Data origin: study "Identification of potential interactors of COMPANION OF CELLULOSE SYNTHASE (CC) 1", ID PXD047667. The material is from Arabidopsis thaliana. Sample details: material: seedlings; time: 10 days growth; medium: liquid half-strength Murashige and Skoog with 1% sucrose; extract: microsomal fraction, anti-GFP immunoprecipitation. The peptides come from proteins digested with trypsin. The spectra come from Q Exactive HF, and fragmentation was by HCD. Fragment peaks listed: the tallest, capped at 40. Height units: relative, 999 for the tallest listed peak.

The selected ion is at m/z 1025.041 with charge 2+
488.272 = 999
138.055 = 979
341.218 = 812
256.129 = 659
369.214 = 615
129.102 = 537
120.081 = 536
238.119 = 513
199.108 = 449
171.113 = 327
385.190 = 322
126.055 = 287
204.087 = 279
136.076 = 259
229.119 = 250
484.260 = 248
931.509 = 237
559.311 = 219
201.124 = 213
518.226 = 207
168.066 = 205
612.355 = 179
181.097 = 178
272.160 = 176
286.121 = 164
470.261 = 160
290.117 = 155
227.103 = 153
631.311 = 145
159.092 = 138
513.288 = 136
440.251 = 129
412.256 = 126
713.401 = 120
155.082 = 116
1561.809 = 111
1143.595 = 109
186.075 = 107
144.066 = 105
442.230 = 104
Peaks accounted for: 488.27 y5 | 559.31 y6 | 229.12 b2 | 518.23 b5 | 631.31 b6 | 1143.60 b11 | 1561.81 b15 | 272.16 y3-H2O | 470.26 y5-H2O | 201.12 a2 | 238.12 int(PTG-H2O) | 256.13 int(PTG) | 286.12 int(PGM) | 290.12 int(TGM) | 369.21 int(PTGL) | 385.19 int(PGMV) | 484.26 int(PGMVV) | 120.08 immonium F
Rank 1: VETGMIKPGMVVTFAPTGLT
Estimated confidence: 90%
Modifications: none
Formula: C92H153N21O27S2
Monoisotopic mass: 2048.0686 Da
Explained intensity: 49%
Cleavages seen: 6 of 19